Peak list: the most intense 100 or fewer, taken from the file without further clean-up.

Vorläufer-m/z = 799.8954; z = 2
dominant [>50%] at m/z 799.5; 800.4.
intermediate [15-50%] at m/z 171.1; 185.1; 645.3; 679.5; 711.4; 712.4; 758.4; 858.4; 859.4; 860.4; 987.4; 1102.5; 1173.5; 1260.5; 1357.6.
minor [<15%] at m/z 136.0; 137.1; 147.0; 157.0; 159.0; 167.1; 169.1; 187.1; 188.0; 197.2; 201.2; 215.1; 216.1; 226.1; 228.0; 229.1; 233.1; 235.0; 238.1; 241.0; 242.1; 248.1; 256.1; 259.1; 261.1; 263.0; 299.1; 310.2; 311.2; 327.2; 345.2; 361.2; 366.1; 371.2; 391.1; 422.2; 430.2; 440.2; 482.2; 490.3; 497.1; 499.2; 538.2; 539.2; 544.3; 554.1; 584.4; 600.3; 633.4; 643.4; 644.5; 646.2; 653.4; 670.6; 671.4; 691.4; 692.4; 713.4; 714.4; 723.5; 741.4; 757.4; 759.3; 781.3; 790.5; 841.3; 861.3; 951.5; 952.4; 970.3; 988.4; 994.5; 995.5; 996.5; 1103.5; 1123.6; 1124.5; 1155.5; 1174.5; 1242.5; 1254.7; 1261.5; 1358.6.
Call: IGAPSADQTLTNMNR(+10)
Confidence: confident, 99%
Modifications: a heavy SILAC label on R15; Intensity explained: 39%; Backbone bonds with an ion: 13 of 14; Protein's organism: Homo sapiens; Precursor neutral mass: 1597.776 Da; Stretches of unproven order: I1-G2
Labelled peaks: 167.1 y1-H2O | 171.1 b2 | 185.1 y1 | 242.1 b3 | 299.1 y2 | 430.2 y3 | 497.1 b6 | 544.3 y4 | 645.3 y5 | 646.2 y5 13C | 679.5 y12++ | 758.4 y6 | 759.3 y6 13C | 841.3 b9 | 859.4 y7 | 860.4 y7 13C | 987.4 y8 | 988.4 y8 13C | 1102.5 y9 | 1103.5 y9 13C | 1155.5 y10-H2O | 1173.5 y10 | 1174.5 y10 13C | 1260.5 y11 | 1261.5 y11 13C | 1357.6 y12 | 1358.6 y12 13C

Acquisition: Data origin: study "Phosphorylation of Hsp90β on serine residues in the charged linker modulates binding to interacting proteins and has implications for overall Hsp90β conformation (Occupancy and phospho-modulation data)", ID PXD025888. Sample from Homo sapiens. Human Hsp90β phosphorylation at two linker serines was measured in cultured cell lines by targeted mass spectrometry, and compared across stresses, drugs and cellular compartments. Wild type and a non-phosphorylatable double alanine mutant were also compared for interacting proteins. Run on Orbitrap Fusion. Fragment m/z values are accurate only to about 0.5.